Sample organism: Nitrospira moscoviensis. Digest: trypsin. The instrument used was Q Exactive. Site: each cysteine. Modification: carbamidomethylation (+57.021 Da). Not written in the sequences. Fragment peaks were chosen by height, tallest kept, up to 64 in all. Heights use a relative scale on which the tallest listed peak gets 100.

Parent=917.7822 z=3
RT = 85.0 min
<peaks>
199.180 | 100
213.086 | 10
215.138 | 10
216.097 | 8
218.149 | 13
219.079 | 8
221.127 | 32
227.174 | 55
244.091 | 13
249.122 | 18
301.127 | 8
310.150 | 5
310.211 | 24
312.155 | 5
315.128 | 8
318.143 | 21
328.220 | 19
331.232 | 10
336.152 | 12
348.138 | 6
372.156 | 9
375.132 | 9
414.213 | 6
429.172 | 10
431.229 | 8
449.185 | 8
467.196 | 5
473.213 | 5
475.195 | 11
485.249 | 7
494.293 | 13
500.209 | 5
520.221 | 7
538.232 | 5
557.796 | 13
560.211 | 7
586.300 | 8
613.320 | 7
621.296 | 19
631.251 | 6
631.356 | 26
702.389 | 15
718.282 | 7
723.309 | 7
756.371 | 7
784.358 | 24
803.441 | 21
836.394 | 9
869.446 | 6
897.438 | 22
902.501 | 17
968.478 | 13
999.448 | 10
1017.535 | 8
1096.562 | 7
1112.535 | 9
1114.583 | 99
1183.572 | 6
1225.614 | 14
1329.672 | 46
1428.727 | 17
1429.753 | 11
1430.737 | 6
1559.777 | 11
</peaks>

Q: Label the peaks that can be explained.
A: y2 +AK (218.149), y3 +I (331.232), y4 +Y (494.293), y5 +H (631.356), y6 +A (702.389), y7 +T (803.441), y8 +V (902.501), y9 +D (1017.535), y10 +P (1114.583), y10^2 (557.796), y12 +SQ (1329.672), y13 +V (1428.727), y14 +M (1559.777), b2 +II (227.174), b3 +T (328.220), y10-18 (1096.562), y11-17 (1225.614), y11-17^2 (613.320), b3-18 (310.211), a2 (199.180), internal-PD (213.086), internal-IT (215.138), internal-SQ (216.097), internal-SM (219.079), internal-TF-28 (221.127), internal-DQ (244.091), internal-TF (249.122), internal-HY (301.127), internal-TAH (310.150), internal-PDV (312.155), internal-ADQ (315.128), internal-TFS-18 (318.143), internal-TFS (336.152), internal-DQM (375.132), internal-HYI (414.213), internal-NADQ (429.172), internal-TFSM (467.196), internal-TAHY (473.213), internal-AHYI (485.249), internal-PDVTAH (621.296)

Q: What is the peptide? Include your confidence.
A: IITFSMANADQMVSQPDVTAHYIAK - 99%

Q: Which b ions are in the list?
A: b2 and b3.

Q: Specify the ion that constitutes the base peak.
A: The signal at m/z 199.180 corresponds to a2, namely the first 2 residues (II), charge 1+, minus CO.

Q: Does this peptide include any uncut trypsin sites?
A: Zero.